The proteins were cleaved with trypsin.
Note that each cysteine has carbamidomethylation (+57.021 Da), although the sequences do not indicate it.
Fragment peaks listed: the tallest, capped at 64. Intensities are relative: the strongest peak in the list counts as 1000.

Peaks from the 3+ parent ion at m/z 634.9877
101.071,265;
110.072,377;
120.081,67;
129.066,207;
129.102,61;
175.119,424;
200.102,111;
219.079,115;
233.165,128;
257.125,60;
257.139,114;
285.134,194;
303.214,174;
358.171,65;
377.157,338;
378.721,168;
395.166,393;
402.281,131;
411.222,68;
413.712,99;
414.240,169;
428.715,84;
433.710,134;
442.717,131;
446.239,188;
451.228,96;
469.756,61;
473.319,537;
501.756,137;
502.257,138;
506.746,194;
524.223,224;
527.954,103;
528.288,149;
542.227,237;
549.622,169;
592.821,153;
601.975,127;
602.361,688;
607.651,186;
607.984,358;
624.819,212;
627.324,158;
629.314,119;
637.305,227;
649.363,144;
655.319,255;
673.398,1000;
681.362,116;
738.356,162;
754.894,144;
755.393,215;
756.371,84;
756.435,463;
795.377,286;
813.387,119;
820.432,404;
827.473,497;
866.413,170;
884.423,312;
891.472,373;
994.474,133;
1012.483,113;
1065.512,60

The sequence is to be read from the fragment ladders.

For precursor m/z 634.9877 and charge 3+: neutral mass 1901.941 Da.

y ladder, read from the C-terminal end, beginning with water plus a proton (19.018):
y1 175.119: +156.101 = R
y2 303.214: +128.095 = K
y3 402.281: +99.067 = V
y4 473.319: +71.038 = A
y5 602.361: +129.042 = E
y6 673.398: +71.037 = A
y7 820.432: +147.034 = M(+15.99)
y8 891.472: +71.040 = A
What is left from the last y ion to MH+: 1011.48 = residues not identified by this step

b ions, from the N-terminus, starting at a proton (1.007):
b? 395.166: +394.159 = residues not identified by this step
b? 655.319: +260.153 = possibly F + L/I (order not shown)
b? 756.371: +101.052 = T
b? 813.387: +57.016 = G
b? 884.423: +71.036 = A
b? 1012.483: +128.060 = Q

That gives [394.159][260.153]TGAQAM(ox)AEAVKR; these steps do not settle the rest.

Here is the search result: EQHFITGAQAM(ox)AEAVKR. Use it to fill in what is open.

EQH weighs 394.160, for the gap of 394.159.
FI weighs 260.152, for the gap of 260.153.
The whole peptide comes to 1901.942 Da, against 1901.941 measured.

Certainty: 99%
Annotated peaks: 673.40 [y6] | 602.36 [y5] | 473.32 [y4] | 827.47 [y8-CH4SO] | 756.44 [y7-CH4SO] | 175.12 [y1] | 820.43 [y7] | 395.17 [b3] | 110.07 [immonium H] | 891.47 [y8] | 377.16 [b3-H2O] | 884.42 [b8] | 795.38 [b7-H2O] | 101.07 [immonium Q] | 655.32 [b5] | 637.31 [b5-H2O] | 524.22 [b4-H2O] | 755.39 [y14^2+ isotope] | 624.82 [y12^2+] | 129.07 [internal GA] | 285.13 [internal HF] | 506.75 [b9^2+] | 446.24 [y8^2+] | 303.21 [y2] | 866.41 [b8-H2O] | 414.24 [y8-CH4SO^2+] | 738.36 [b6-H2O] | 627.32 [a5] | 592.82 [y12-CH4SO^2+] | 649.36 [y13-CH4SO^2+] | 754.89 [y14^2+] | 502.26 [y9-NH3^2+ isotope] | 501.76 [y9-NH3^2+] | 433.71 [b8-H2O^2+] | 994.47 [b9-H2O] | 442.72 [b8^2+] | 402.28 [y3] | 629.31 [parent-NH3^3+] | 813.39 [b7] | 681.36 [y13^2+] | 219.08 [internal AM(ox)] | 257.14 [internal HF-CO] | 1012.48 [b9] | 200.10 [internal AQ] | 756.37 [b6] | 120.08 [immonium F] | 358.17 [internal TGAQ] | 1065.51 [b10-H2O] | 257.13 [internal GAQ]